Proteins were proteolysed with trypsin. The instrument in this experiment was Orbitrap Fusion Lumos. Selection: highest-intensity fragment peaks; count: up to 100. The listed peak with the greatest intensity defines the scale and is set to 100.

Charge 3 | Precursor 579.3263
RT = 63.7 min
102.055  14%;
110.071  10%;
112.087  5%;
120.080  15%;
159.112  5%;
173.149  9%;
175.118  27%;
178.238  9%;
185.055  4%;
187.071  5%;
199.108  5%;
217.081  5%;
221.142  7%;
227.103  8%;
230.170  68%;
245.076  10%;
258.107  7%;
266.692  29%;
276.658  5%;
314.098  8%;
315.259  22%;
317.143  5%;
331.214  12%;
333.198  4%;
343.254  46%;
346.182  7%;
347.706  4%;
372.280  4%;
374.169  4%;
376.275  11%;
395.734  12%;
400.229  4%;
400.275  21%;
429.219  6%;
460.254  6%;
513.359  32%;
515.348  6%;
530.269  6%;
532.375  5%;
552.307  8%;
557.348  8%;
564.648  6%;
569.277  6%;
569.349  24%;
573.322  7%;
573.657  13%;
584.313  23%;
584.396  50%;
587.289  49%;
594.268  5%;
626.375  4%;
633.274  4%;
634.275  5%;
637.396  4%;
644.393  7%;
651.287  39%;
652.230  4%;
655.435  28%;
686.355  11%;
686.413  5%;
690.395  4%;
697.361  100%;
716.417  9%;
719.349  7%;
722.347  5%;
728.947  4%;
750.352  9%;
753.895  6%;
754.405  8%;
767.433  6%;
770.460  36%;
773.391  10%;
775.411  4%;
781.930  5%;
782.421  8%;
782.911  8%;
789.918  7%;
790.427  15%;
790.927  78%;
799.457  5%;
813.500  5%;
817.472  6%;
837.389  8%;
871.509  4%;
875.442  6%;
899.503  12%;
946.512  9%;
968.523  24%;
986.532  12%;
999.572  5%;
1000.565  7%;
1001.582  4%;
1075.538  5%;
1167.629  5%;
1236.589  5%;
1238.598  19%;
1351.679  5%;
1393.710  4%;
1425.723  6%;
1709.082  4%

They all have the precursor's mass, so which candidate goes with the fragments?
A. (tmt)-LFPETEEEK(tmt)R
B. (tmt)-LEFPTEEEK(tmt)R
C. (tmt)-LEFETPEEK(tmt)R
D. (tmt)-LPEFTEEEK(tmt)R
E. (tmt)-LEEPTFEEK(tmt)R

D fits best. Match counts for b and y ions: 13 for A, 13 for B, 10 for C, 16 for D and 10 for E.

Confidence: almost certain, 99%
Marked peaks: 175.118 (y1); 532.375 (y2); 266.692 (y2²⁺); 331.214 (y3²⁺); 395.734 (y4²⁺); 460.254 (y5²⁺); 1167.629 (y7); 584.313 (y7²⁺); 1393.710 (y9); 697.361 (y9²⁺); 343.254 (b1); 569.349 (b3); 716.417 (b4); 817.472 (b5); 946.512 (b6); 1075.538 (b7); 515.348 (y2-NH3); 644.393 (y3-NH3); 799.457 (b5-H2O); 315.259 (a1); 573.322 (prec-H2O³⁺); 374.169 (int(PEF)); 102.055 (imm. E); 112.087 (imm. R-NH3); 120.080 (imm. F); 230.170 (cleaved tag); 573.657 (prec-H2O³⁺ iso1)